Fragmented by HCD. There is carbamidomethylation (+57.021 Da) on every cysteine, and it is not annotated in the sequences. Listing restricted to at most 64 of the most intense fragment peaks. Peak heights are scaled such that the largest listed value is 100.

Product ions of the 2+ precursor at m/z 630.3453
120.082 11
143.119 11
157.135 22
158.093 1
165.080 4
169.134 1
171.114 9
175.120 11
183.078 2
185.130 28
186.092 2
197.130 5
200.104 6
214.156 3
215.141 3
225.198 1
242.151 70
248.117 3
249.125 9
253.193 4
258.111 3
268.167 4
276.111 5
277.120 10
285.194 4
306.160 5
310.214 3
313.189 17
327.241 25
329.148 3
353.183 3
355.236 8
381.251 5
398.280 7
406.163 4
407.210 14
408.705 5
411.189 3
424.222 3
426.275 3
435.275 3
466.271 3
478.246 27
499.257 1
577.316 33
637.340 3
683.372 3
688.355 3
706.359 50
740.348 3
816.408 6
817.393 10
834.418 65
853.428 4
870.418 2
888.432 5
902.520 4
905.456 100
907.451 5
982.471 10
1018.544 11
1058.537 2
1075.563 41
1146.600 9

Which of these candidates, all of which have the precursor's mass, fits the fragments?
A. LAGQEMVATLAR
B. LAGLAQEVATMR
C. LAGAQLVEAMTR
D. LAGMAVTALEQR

B fits best. Matches among the b and y ions: 7 for A, 16 for B, 10 for C and 6 for D.

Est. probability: 0.99
Labelled peaks: 905.456 [y8], 242.151 [b3], 834.418 [y7], 706.359 [y6], 1075.563 [y10], 577.316 [y5], 185.130 [b2], 478.246 [y4], 327.241 [a4], 157.135 [a2], 313.189 [LAQ internal], 407.210 [y3], 1018.544 [y9], 143.119 [GL-CO internal], 175.120 [y1], 817.393 [y7-NH3], 1146.600 [y11], 171.114 [GL internal], 355.236 [b4], 398.280 [a5], 200.104 [AQ internal], 816.408 [y7-H2O], 306.160 [y2], 408.705 [y7-H2O++], 888.432 [y8-NH3], 329.148 [AQE internal], 426.275 [b5], 688.355 [y6-H2O], 214.156 [a3], 258.111 [QE internal], 683.372 [b7], 1058.537 [y10-NH3], 158.093 [y1-NH3]